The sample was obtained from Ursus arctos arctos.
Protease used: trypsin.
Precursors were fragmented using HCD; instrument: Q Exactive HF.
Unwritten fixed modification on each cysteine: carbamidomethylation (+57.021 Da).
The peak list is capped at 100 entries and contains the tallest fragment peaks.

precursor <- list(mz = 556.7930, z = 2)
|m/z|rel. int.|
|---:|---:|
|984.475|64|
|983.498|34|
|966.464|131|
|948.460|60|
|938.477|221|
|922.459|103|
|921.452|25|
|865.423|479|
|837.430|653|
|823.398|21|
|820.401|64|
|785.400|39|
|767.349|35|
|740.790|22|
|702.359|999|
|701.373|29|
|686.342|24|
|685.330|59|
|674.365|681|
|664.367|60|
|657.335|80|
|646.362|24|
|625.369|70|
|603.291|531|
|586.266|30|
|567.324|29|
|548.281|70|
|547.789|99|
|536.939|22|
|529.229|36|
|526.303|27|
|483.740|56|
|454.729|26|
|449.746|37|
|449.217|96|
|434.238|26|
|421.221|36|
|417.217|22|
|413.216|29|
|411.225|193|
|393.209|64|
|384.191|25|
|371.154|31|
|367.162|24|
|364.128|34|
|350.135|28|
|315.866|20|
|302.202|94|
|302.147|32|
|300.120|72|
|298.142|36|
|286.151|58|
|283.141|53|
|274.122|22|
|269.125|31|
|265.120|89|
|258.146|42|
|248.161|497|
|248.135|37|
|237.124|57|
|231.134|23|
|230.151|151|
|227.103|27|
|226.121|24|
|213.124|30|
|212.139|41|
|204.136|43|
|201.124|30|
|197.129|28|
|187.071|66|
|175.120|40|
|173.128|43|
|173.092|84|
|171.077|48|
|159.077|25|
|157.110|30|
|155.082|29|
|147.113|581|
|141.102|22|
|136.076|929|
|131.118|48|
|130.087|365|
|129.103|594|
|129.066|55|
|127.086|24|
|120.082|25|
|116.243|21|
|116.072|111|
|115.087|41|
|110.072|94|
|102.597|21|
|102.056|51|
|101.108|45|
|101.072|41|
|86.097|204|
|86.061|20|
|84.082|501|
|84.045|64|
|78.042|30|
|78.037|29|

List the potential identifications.
1) REYPGVYTK - 0.99

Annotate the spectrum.
ion	m/z
imm(E-H2O)	84.045
imm(K-NH3)	84.082
imm(K)	101.108
imm(E)	102.056
int(PG-CO)	127.086
y1-H2O+	129.103
y1-NH3+	130.087
imm(Y)	136.076
y1+	147.113
int(PG)	155.082
y2-H2O+	230.151
y2-NH3+	231.134
int(YT-CO)	237.124
y2+	248.161
int(YT)	265.120
b2-NH3+	269.125
b2+	286.151
b5++	302.147
y3+	411.225
int(YPGV)	417.217
a3+	421.221
b3+	449.217
b8++	483.740
prec-H2O++	547.789
prec-NH3++	548.281
b5-NH3+	586.266
b5+	603.291
y6-H2O+	646.362
y6+	664.367
a6+	674.365
b6-NH3+	685.330
b6+	702.359
a7+	837.430
b7+	865.423
a8+	938.477
b8-H2O+	948.460
b8+	966.464

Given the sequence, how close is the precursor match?
The calculated m/z is 556.7904, so the error is +4.7 ppm.

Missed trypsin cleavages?
n = 1; after R1.

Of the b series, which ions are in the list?
b2, b3, b5, b6, b7 and b8.

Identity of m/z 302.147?
The peak at m/z 302.147 is the ion b5++, which here means the first 5 residues (REYPG), charge 2+.